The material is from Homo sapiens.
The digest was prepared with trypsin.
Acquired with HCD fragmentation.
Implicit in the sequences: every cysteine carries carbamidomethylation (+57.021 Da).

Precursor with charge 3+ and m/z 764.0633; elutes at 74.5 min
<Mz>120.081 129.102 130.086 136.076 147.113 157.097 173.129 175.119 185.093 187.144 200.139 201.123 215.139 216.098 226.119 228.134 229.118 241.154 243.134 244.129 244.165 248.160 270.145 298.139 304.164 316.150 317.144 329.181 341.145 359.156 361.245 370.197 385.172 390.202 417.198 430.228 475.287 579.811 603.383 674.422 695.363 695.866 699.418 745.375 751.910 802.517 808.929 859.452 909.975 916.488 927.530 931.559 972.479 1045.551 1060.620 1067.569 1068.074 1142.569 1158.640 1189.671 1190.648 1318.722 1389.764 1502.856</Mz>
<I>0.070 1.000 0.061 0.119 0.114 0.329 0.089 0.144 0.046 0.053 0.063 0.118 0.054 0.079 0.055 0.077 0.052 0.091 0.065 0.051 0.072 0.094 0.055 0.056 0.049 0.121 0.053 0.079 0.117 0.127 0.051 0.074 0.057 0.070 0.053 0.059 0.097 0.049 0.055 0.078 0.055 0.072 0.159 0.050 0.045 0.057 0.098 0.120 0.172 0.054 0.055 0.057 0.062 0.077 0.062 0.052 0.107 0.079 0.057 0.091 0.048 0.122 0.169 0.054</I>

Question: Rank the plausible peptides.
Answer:
* [+43.0058]-ISDLTTNLAEEEEKAKNLTK - 0.99

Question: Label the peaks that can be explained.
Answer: a1 = 129.102, y1-NH3 = 130.086, y1 = 147.113, b1 = 157.097, internal LT-CO = 187.144, internal KA = 200.139, internal DL-CO = 201.123, internal LT = 215.139, internal TN = 216.098, b2-H2O = 226.119, internal NL = 228.134, internal DL = 229.118, b2 = 244.129, y2 = 248.160, internal SDL-H2O = 298.139, internal SDL = 316.150, internal TTN = 317.144, internal TNL = 329.181, b3-H2O = 341.145, b3 = 359.156, y3 = 361.245, internal SDLT = 417.198, internal LTTN = 430.228, y4 = 475.287, y5 = 603.383, y6 = 674.422, y12++ = 695.363, y12++ iso1 = 695.866, y13++ = 751.910, y7 = 802.517, y14++ = 808.929, y15++ = 859.452, y16++ = 909.975, y8 = 931.559

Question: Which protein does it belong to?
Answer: Myosin-11 (MYH11, P35749), residues 1008 to 1027.

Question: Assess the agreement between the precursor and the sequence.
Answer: Error -0.8 ppm vs. calculated m/z 764.0639.